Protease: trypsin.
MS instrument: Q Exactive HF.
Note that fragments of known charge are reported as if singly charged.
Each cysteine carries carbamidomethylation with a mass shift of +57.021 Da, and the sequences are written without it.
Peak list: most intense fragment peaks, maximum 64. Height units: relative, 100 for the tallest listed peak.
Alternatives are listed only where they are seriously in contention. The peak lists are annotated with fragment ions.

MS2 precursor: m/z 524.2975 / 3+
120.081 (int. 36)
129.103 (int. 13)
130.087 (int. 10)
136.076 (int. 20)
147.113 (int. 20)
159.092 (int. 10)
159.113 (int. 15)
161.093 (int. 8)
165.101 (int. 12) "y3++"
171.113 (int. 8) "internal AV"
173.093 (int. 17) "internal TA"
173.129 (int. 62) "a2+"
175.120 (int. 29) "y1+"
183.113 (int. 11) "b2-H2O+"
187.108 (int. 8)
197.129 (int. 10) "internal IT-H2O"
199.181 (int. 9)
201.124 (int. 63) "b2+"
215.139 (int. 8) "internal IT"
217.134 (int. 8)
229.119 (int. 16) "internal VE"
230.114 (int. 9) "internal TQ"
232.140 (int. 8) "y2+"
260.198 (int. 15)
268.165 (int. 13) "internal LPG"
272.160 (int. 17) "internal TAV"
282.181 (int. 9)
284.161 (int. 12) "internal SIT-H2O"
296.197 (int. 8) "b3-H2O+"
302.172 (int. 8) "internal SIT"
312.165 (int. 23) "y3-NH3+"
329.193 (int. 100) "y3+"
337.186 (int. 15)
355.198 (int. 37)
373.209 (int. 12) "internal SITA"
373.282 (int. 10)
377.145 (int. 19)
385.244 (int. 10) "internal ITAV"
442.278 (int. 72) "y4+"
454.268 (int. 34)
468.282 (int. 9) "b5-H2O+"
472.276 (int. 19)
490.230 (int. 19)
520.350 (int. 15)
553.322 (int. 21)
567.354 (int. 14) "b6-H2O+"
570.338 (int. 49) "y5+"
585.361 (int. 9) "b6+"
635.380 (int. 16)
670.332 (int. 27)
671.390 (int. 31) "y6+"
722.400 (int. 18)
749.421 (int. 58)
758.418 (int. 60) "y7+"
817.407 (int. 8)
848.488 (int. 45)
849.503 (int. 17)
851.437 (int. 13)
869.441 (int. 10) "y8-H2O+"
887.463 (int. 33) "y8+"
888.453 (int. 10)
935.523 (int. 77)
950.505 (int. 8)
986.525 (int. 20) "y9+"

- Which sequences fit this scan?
  ISITAVVESTQLPGR, very high

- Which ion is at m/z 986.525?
  The ion y9+ accounts for m/z 986.525: the last 9 residues (VESTQLPGR), charge 1+.